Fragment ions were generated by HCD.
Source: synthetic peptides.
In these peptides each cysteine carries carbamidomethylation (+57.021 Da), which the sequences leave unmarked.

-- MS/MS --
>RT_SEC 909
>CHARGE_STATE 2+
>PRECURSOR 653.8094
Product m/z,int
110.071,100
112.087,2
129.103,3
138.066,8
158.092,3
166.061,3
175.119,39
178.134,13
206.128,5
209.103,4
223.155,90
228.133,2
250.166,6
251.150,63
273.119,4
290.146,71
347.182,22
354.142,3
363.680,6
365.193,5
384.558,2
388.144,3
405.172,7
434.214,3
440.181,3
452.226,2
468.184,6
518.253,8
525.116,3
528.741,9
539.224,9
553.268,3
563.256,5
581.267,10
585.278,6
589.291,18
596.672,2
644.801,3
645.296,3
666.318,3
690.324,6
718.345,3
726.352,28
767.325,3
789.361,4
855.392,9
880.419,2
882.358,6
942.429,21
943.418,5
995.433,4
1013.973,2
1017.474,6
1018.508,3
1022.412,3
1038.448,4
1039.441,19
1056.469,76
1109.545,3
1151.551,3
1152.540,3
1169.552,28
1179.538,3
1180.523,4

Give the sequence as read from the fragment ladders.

The neutral mass of the precursor (m/z 653.8094, 2+) is 1305.604 Da.

y series, C-terminal end first, starting from the mass of water plus a proton (19.018):
y1 175.119: +156.101 = R
y2 290.146: +115.027 = D
y3 405.172: +115.026 = D
y4 518.253: +113.081 = L/I
y5 589.291: +71.038 = A
y6 726.352: +137.061 = H
y7 855.392: +129.040 = E
y8 942.429: +87.037 = S
y9 1056.469: +114.040 = N
y10 1169.552: +113.083 = L/I
Gap between the last y ion and the whole peptide (MH+): 137.06 = H

Reading the b ions from the N-terminus, with a proton (1.007) as the start:
b2 251.150: +250.143 = a gap that fits H + L/I (order open)
b3 365.193: +114.043 = N
b4 452.226: +87.033 = S
b5 581.267: +129.041 = E
b7 789.361: +208.094 = a gap that fits A + H (order open)
b9 1017.474: +228.113 = a gap that fits D + L/I, or E + V, or M + P (order open)
From the end of the b ladder to the whole peptide (MH+, less water): 271.13 = a gap that fits D + R (order open)

Match = HLNSEHALDDR, mass (calc.) = 1305.606 Da. The steps do not tell L from I, so the letters chosen there are not shown by the ladders.

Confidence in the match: 0.99
What each peak is: 175.12 = y(1)+, 290.15 = y(2)+, 405.17 = y(3)+, 518.25 = y(4)+, 589.29 = y(5)+, 726.35 = y(6)+, 363.68 = y(6)++, 855.39 = y(7)+, 942.43 = y(8)+, 1056.47 = y(9)+, 528.74 = y(9)++, 1169.55 = y(10)+, 585.28 = y(10)++, 251.15 = b(2)+, 365.19 = b(3)+, 452.23 = b(4)+, 581.27 = b(5)+, 789.36 = b(7)+, 1017.47 = b(9)+, 158.09 = y(1)-NH3+, 273.12 = y(2)-NH3+, 388.14 = y(3)-NH3+, 1039.44 = y(9)-NH3+, 1151.55 = y(10)-H2O+, 347.18 = b(3)-H2O+, 434.21 = b(4)-H2O+, 563.26 = b(5)-H2O+, 223.16 = a(2)+, 644.80 = p-H2O++, 645.30 = p-NH3++, 209.10 = internal HA, 228.13 = internal LN, 354.14 = internal SEH, 468.18 = internal NSEH, 110.07 = immonium H, 112.09 = immonium R-NH3